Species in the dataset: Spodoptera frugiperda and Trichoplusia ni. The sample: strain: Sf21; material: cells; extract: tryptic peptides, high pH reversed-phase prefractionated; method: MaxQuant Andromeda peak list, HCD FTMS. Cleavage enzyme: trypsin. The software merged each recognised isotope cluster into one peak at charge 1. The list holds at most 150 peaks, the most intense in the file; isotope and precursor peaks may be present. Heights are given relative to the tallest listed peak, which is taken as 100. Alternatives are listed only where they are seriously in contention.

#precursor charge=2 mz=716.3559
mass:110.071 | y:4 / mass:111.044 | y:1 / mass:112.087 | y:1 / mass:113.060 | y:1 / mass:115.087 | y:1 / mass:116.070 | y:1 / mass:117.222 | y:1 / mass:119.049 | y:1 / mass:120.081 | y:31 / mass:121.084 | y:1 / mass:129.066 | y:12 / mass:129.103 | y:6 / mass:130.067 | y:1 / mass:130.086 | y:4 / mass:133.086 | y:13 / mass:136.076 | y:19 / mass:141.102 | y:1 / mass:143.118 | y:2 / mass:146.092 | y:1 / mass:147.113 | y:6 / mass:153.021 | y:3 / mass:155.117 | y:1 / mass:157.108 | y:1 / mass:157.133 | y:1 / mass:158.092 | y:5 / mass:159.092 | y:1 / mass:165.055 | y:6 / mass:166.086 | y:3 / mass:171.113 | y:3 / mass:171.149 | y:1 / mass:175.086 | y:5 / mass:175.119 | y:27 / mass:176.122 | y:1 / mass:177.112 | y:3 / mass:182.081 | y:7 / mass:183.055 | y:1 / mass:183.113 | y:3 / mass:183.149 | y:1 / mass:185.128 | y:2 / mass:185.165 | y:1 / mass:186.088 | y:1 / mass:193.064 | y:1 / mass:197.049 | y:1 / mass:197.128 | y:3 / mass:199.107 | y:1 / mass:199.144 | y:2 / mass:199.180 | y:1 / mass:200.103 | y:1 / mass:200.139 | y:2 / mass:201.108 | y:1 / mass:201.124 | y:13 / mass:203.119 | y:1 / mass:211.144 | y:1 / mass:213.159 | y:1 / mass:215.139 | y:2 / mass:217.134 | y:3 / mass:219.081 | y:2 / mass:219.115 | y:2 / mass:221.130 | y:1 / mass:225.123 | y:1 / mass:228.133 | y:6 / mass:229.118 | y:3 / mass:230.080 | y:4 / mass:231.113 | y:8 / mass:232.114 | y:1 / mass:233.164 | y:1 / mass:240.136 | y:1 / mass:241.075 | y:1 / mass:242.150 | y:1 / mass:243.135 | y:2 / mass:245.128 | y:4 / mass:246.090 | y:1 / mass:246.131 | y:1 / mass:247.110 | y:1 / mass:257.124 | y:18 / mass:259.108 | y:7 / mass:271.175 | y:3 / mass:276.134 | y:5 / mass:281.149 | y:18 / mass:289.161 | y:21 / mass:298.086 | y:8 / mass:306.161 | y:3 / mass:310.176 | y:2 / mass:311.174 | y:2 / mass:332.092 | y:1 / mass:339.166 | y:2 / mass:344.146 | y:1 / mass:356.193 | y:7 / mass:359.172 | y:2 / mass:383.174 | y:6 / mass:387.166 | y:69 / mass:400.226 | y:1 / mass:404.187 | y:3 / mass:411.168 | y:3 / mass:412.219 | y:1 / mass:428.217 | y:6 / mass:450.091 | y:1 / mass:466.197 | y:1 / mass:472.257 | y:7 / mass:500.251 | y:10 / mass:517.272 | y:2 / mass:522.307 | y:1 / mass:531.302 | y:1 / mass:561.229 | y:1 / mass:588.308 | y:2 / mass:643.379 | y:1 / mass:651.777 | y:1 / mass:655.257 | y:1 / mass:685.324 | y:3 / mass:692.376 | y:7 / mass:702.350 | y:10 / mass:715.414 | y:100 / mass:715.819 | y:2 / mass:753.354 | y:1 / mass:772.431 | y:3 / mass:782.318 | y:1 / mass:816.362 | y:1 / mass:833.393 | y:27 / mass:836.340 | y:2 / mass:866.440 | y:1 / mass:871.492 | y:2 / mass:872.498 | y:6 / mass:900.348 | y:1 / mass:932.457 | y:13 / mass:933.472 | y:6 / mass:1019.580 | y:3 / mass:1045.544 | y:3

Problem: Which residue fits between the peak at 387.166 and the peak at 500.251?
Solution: The step is 113.085; leucine or isoleucine (L/I) has residue mass 113.084 and matches it.

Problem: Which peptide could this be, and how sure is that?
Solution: (pyro)-QFQIVMNALDNR, 99%

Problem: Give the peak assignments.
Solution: y1 at 175.119, y2 at 289.161, y3 at 404.187, y4 at 517.272, y5 at 588.308, y6 at 702.350, y7 at 833.393, y8 at 932.457, y9 at 1045.544, b2 at 259.108, b3 at 387.166, b4 at 500.251, y1-H2O at 157.108, y1-NH3 at 158.092, y6-NH3 at 685.324, y7-NH3 at 816.362, a2 at 231.113, a3 at 359.172, a4 at 472.257, int AL-CO at 157.133, int AL at 185.128, int IV-CO at 185.165, int NA at 186.088, int LD-CO at 201.124, int IV at 213.159, int LD at 229.118, int QI at 242.150, int MN at 246.090, int FQ at 276.134, imm. R-NH3 at 112.087, imm. F at 120.081, imm. F isotope at 121.084, y1 isotope at 176.122, a2 isotope at 232.114